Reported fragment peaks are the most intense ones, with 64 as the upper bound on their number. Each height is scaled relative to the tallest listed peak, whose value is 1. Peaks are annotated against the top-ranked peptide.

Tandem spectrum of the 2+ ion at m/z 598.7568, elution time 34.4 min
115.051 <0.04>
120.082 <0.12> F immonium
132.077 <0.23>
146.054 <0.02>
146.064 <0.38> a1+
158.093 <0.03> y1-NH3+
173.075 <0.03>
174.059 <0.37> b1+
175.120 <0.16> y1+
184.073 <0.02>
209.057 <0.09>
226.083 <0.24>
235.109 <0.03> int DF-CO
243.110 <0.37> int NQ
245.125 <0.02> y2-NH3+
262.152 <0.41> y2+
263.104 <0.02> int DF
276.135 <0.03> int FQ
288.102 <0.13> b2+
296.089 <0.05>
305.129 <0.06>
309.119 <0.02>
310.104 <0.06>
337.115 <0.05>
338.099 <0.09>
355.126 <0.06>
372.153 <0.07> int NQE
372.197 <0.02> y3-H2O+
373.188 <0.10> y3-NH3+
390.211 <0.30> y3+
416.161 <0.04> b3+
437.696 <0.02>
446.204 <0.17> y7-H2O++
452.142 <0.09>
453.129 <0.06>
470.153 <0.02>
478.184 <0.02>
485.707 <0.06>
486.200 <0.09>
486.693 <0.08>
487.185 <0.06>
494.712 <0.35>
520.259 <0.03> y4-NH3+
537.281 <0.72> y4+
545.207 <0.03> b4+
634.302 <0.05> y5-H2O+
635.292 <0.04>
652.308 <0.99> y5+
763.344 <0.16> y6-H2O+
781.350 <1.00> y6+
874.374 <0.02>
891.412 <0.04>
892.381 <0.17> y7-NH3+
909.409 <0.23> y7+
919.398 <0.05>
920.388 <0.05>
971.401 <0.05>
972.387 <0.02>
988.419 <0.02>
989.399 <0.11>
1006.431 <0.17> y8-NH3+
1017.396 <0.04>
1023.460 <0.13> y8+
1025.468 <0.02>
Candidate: [+42.0106]-MNQEDFQSR [0.99]
Bonds covered: 8 of 8; Protein: Engulfment and cell motility protein 1 (ELMO1, Q92556); Protein positions: 523-531; Protein's organism: Homo sapiens

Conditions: The sample was sourced from Homo sapiens. Protein digestion was performed with trypsin. The data were collected using HCD fragmentation.